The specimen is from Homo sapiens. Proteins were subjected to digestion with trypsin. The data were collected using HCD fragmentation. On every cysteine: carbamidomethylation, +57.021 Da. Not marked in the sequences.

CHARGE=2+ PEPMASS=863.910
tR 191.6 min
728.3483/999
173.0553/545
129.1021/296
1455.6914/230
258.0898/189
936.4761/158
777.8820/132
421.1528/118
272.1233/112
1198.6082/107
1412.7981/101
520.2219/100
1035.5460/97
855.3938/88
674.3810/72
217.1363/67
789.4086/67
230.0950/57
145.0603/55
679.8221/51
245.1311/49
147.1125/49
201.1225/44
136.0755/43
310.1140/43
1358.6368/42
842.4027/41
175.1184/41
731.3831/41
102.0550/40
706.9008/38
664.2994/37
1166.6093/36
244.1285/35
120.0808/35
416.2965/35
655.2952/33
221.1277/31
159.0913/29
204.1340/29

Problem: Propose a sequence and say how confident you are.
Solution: (carb)-EVPCYVFDEELRK - secure, 99%

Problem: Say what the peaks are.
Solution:
| m/z | ion |
|---|---|
| 102.06 | immonium E |
| 120.08 | immonium F |
| 129.10 | y1-18 |
| 136.08 | immonium Y |
| 145.06 | a1 |
| 147.11 | y1 |
| 173.06 | b1 |
| 230.10 | internal PC-28 |
| 244.13 | a2 |
| 258.09 | internal PC |
| 272.12 | b2 |
| 416.30 | y3 |
| 421.15 | internal PCY |
| 520.22 | internal VPCY |
| 674.38 | y5 |
| 679.82 | y10(2+) |
| 728.35 | y11(2+) |
| 777.88 | y12(2+) |
| 789.41 | y6 |
| 855.39 | p-17(2+) |
| 936.48 | y7 |
| 1035.55 | y8 |
| 1198.61 | y9 |
| 1358.64 | y10 |
| 1455.69 | y11 |

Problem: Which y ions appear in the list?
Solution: y1, y3, y5, y6, y7, y8, y9, y10, y11 and y12.